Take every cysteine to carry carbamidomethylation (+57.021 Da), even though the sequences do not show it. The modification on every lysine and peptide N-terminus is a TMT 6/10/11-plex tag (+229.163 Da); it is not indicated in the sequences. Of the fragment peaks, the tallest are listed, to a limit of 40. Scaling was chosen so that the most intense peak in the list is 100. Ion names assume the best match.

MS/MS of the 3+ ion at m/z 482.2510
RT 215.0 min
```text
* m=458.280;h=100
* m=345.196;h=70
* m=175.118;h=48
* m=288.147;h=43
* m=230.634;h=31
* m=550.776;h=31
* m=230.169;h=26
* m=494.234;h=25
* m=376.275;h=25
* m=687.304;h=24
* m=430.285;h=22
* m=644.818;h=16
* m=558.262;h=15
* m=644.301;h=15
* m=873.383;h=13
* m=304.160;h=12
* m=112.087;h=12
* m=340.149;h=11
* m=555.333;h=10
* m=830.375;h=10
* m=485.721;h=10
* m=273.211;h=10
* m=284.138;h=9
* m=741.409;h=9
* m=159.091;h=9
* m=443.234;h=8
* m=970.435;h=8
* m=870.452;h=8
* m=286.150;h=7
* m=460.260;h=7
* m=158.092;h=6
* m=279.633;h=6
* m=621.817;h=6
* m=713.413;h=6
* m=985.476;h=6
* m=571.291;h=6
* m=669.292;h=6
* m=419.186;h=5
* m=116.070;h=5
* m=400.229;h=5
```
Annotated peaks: [(175.118, "y1"), (304.160, "y2"), (460.260, "y3"), (230.634, "y3^2"), (288.147, "y4^2"), (494.234, "y7^2"), (550.776, "y8^2"), (345.196, "b1"), (458.280, "b2"), (555.333, "b3"), (741.409, "b4"), (870.452, "b5"), (985.476, "b6"), (571.291, "b7^2"), (158.092, "y1-17"), (286.150, "y2-18"), (443.234, "y3-17"), (558.262, "y4-17"), (279.633, "y4-17^2"), (687.304, "y5-17"), (873.383, "y6-17"), (970.435, "y7-17"), (485.721, "y7-17^2"), (430.285, "a2"), (713.413, "a4"), (284.138, "internal PW"), (112.087, "imm R-17"), (159.091, "imm W"), (230.169, "intact tag")]
Best hit: DLPWEDRER, 0.99
Mods: only the fixed ones; Elemental formula: C60[13C]4H98N17[15N]O20; Calculated mass: 1443.7309 Da; Precursor error: +0.2 ppm; Bonds covered: 8 of 8; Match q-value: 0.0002; From protein: Uncharacterized protein (CHLRE_07g317850v5, A8I6L8); Protein positions: 385-393; Species: Chlamydomonas reinhardtii; Measured neutral mass: 1443.731 Da

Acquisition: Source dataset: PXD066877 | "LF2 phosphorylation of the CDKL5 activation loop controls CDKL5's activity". Source species: Chlamydomonas reinhardtii. Recorded for this sample: method: TMT 6-plex, Q Exactive Plus. Protease used: trypsin. The fragments were produced by HCD.